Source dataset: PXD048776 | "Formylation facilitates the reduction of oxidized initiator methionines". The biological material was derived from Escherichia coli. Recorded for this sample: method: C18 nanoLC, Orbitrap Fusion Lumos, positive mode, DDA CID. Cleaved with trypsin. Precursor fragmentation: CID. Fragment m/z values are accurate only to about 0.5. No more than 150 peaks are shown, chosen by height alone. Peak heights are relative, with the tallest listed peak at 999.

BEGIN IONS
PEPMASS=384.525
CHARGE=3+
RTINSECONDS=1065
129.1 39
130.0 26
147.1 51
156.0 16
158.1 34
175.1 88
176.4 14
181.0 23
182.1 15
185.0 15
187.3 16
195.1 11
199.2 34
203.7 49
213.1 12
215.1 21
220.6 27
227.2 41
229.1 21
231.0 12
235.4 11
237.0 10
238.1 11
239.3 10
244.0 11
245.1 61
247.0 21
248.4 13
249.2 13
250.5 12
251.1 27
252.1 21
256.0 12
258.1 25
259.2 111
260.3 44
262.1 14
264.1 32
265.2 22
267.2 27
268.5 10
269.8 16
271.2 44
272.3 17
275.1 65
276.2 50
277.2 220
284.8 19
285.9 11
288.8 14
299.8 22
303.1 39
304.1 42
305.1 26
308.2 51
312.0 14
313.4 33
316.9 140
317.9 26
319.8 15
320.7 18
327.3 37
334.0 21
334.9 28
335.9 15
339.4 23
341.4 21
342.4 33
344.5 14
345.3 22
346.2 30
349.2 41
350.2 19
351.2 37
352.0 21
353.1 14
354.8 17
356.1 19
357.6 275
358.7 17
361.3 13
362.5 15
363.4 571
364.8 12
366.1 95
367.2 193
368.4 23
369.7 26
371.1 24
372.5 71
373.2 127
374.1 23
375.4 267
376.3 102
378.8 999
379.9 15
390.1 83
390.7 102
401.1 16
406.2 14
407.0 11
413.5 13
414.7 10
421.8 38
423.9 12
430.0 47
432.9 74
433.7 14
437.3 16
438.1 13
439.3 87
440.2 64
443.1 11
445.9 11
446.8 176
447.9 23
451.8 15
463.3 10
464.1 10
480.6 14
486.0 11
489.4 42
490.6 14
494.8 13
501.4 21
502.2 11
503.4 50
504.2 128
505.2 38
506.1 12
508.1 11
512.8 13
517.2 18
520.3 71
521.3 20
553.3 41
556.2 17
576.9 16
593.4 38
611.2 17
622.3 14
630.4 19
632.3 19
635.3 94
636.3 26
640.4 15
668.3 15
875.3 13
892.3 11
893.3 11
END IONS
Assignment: HHNQDM[Oxidation]IIK [99%]
Monoisotopic mass: 1150.5553 Da
Matched intensity: 30%
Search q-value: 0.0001
Organism: Escherichia coli
Stretches of unproven order: N3-Q4
Fragment assignments: 147.1: y1 | 259.2: b4 2+ | 275.1: b2 | 316.9: b5 2+ | 373.2: y3 | 374.1: y3 iso1 | 378.8: precursor-H2O 3+ | 390.1: b6 2+ | 439.3: y7 2+ | 446.8: b7 2+ | 520.3: y4 | 521.3: y4 iso1 | 635.3: y5 | 636.3: y5 iso1